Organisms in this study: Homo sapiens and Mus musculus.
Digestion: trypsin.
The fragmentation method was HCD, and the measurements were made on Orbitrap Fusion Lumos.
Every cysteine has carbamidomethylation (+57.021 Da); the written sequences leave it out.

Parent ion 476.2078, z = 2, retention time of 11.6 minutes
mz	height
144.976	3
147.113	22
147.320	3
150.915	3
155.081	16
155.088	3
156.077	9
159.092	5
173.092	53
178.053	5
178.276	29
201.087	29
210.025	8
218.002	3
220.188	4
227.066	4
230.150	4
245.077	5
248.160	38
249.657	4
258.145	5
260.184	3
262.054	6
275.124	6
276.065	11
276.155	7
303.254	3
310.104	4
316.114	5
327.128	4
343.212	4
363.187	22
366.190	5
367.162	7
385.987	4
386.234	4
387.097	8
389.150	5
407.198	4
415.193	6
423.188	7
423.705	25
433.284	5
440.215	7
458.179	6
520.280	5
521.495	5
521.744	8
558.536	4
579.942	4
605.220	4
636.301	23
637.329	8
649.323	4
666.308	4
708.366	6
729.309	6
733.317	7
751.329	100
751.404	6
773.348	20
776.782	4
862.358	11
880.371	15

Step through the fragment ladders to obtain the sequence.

The precursor m/z of 476.2078 at charge 2+ translates to a neutral mass of 950.401 Da.

Reading the y ions from the C-terminus, with water plus a proton (19.018) as the start:
y1 147.113: +128.095 = K
y2 248.160: +101.047 = T
y3 363.187: +115.027 = D
y5 636.301: +273.114 = a mass that would fit C(+57.02) + L/I, or S + W
y6 751.329: +115.028 = D
y7 880.371: +129.042 = E
Subtracting the last y ion from MH+: 71.04 = A

b series from the N-terminal end, starting value H+ (1.007):
b2 201.087: +200.080 = a mass that would fit A + E
b3 316.114: +115.027 = D

These steps get as far as AED[gap 273.114]DTK, leaving the gaps open.

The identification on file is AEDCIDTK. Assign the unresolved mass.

273.114: C[Carbamidomethyl]I, 273.115 by calculation
Total: 950.402 Da calculated, 950.401 Da from the precursor.

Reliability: confident
Ion assignments:
147.113: y1
173.092: a2
201.087: b2
227.066: ED-H2O internal
230.150: y2-H2O
245.077: ED internal
248.160: y2
276.065: DC internal
316.114: b3
363.187: y3
367.162: y6-H2O 2+
389.150: DCI internal
636.301: y5
733.317: y6-H2O
751.329: y6
862.358: y7-H2O
880.371: y7